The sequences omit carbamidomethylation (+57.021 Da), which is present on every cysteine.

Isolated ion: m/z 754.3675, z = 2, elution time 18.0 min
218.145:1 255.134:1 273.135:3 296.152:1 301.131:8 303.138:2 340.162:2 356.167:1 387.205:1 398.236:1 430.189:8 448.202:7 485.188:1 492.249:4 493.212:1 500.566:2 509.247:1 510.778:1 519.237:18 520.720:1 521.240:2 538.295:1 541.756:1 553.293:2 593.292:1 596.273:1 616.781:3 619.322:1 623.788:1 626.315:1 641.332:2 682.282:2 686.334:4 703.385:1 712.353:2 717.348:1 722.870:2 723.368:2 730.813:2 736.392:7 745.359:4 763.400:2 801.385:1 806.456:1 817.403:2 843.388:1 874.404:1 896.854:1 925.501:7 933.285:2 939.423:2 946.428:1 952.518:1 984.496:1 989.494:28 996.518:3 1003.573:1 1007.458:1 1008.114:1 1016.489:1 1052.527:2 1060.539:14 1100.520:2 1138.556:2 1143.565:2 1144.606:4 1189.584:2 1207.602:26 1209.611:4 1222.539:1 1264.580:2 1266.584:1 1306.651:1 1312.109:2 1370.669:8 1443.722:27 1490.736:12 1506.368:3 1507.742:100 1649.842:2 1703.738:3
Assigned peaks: 492.249 [y(4)], 593.292 [y(5)], 763.400 [y(7)], 989.494 [y(9)], 1060.539 [y(10)], 1207.602 [y(11)], 1370.669 [y(12)], 301.131 [b(2)], 448.202 [b(3)], 519.237 [b(4)], 1016.489 [b(9)], 1264.580 [b(11)], 925.501 [y(9)-CH4SO], 1189.584 [y(11)-H2O], 430.189 [b(3)-H2O], 623.788 [b(11)-H2O++], 273.135 [a(2)], 745.359 [p-H2O++]
Putative peptide: HYFAPEGLTTM[+15.9949]PK, probability 0.98
PTMs: oxidation on M11; Formula: C69H102N16O20S; Share of listed intensity explained: 37%; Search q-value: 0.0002; Observed mass: 1506.720 Da; Cleavage: one end was not made by the enzyme

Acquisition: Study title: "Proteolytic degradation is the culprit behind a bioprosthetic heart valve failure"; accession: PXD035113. In terms of species, the sample is from Homo sapiens. For digestion, trypsin was used. The spectra were recorded on maXis.